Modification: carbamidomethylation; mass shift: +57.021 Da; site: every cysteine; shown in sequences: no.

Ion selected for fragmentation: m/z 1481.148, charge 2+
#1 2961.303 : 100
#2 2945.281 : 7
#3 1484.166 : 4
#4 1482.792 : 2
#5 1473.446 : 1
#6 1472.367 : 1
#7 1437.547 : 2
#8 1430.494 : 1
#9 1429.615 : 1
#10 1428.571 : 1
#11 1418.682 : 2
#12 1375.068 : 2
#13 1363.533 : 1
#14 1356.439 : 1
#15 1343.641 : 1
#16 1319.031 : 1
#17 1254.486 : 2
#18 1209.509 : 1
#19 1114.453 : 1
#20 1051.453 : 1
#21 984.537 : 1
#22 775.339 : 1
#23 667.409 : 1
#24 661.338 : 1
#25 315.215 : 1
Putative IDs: {"VIILNNWEM(ox)CANMFGTFEDTEDPAK": "doubtful, 30%", "VIILNNWEMCANM(ox)FGTFEDTEDPAK": "doubtful, 30%"}
The peaks do not settle the modification site.
Neutral mass: 2960.281 Da
Annotation, assuming the first:
667.409: b6
775.339: y7
1051.453: y9
1209.509: y11
1375.068: y23^2

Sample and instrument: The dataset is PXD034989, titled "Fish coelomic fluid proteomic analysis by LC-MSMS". Proteolysis: trypsin. The instrument was timsTOF Pro.